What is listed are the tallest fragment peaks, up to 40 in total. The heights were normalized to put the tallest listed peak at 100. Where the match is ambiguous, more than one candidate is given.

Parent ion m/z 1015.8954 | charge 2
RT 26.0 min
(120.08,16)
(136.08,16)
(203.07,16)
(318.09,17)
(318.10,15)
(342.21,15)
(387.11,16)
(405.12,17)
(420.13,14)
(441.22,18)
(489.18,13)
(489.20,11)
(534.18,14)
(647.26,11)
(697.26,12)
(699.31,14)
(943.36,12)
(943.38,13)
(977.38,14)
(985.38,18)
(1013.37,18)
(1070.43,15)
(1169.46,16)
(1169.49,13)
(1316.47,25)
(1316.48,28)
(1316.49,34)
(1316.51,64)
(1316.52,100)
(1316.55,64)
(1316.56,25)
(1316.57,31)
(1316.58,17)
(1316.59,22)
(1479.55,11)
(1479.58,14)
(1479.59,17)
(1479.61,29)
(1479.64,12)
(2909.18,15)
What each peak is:
m/z 120.08: F immonium
m/z 136.08: Y immonium
m/z 203.07: b2
m/z 318.10: b3
m/z 387.11: b4-H2O
m/z 405.12: b4
m/z 534.18: b5-H2O
m/z 943.36: y8
m/z 1070.43: b9-H2O
m/z 1316.52: y11
m/z 1479.59: y12
Best hit: SDDSFYPFEDEEEHGVE
Est. probability: 0.90
Mods: none
Calculated mass: 2029.7701 Da
Mass error: +3.0 ppm
Cleavages seen: 6 of 16
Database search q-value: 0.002
Protein: Ankyrin repeat domain-containing protein 33B (ANKRD33B, A6NCL7)
Species: Homo sapiens
Precursor neutral mass: 2029.776 Da

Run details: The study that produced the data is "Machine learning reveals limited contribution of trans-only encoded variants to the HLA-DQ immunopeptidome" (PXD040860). The sample derives from Homo sapiens. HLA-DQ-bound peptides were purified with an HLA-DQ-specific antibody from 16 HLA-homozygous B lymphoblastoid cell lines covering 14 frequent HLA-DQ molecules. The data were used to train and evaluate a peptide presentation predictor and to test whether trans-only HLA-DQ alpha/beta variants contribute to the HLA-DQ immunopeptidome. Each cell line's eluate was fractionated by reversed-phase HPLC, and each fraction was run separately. Conditions of this sample: run type: fraction series; strain: IHW09084; material: HLA-homozygous B lymphoblastoid cells; medium: RPMI with 15% fetal bovine serum and sodium pyruvate; extract: HLA-DQ-bound peptides (SPVL3 antibody affinity eluate); fraction: RP-HPLC fraction 22. A protease was not used on the sample before the peptides were measured. Analysis was carried out on TripleTOF 5600.